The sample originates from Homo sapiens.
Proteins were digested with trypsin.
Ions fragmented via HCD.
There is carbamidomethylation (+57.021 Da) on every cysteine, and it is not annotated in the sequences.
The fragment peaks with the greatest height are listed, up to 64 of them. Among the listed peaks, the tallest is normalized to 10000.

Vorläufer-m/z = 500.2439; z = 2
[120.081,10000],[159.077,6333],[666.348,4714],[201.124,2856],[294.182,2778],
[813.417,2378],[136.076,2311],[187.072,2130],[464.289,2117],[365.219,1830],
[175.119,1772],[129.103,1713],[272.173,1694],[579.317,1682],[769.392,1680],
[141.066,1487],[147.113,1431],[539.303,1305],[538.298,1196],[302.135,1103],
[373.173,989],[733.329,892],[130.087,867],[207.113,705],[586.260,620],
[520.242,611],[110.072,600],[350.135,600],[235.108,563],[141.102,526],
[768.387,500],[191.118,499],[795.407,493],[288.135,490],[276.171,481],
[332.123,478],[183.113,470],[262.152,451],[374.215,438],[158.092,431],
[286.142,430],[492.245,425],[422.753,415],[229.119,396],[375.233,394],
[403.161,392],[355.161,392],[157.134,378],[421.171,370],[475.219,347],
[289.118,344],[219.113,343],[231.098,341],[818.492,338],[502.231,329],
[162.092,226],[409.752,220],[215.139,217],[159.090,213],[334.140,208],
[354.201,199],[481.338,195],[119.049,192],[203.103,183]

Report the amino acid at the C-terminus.
Lysine (K).

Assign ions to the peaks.
immonium F (120.081), y1-H2O (129.103), y1-NH3 (130.087), y1 (147.113), a2 (159.077), b2 (187.072), AF-CO internal (191.118), FS-CO internal (207.113), AF internal (219.113), FS internal (235.108), y2-H2O (276.171), DVA internal (286.142), y2 (294.182), SDV internal (302.135), FSD-H2O internal (332.123), b3 (334.140), FSD internal (350.135), y3 (365.219), SDVA internal (373.173), b4-H2O (403.161), b4 (421.171), y4 (464.289), y5 (579.317), y6 (666.348), y7-H2O (795.407), y7 (813.417)

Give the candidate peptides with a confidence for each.
DAFSDVAFK
Confidence in the match: 99%

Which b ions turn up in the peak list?
b2, b3 and b4.

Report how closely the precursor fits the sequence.
m/z (calc) = 500.2427; error = +2.3 ppm.

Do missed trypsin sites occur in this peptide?
No missed sites.

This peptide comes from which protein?
Zinc finger protein 398 (ZNF398, Q8TD17), residues 291 to 299.